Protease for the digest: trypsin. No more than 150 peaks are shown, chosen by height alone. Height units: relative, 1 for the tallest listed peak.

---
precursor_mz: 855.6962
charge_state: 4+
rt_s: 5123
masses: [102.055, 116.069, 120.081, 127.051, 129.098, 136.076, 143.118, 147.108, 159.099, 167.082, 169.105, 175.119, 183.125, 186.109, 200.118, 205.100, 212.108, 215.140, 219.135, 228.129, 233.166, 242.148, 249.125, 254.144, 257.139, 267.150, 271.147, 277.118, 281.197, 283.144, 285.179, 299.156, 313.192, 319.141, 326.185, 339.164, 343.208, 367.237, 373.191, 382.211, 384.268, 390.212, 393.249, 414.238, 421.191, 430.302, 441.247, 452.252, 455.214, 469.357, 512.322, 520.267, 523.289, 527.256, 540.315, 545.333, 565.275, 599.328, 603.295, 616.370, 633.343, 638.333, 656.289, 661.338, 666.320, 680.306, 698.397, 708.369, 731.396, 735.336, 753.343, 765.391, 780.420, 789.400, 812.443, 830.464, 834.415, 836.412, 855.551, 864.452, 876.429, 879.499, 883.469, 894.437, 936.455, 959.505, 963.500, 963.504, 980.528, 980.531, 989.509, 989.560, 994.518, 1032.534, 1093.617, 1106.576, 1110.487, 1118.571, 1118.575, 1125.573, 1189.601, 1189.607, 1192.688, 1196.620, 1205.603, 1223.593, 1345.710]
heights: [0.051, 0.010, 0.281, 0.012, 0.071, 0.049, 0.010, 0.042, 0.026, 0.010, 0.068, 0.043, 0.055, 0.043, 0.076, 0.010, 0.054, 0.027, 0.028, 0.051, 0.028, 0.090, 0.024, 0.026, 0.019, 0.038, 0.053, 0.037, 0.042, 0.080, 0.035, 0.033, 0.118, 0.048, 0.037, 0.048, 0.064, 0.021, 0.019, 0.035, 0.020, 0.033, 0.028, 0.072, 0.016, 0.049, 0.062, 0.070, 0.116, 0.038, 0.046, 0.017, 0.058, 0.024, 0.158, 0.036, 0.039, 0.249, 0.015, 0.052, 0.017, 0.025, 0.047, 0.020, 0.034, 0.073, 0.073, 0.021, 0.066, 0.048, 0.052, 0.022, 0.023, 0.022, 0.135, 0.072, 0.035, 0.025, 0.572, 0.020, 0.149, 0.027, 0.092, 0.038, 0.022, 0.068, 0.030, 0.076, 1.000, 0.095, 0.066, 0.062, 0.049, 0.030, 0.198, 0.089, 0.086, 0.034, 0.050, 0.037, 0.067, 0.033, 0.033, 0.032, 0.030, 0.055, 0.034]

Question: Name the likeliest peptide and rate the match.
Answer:
* GALAQVPELDPNSVEEIFFGNVLPANVGQAPAR (confident)

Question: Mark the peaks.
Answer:
E immonium: 102.06
F immonium: 120.08
y(1): 175.12
int FG: 205.10
b(3): 242.15
b(4): 313.19
int FGN: 319.14
y(3)-NH3: 326.19
y(3): 343.21
int PANV: 382.21
y(4): 414.24
b(5): 441.25
int PELD: 455.21
a(6): 512.32
b(6)-NH3: 523.29
b(6): 540.32
y(6): 599.33
int PNSVEE: 656.29
y(7): 698.40
y(8): 812.44
b(9): 879.50
y(9): 883.47
y(10)-NH3: 963.50
y(10): 980.53
b(10): 994.52
y(11): 1093.62
y(12): 1192.69
b(12): 1205.60

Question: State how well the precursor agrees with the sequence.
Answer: m/z calculated: 855.6953. Resulting error: +1.0 ppm.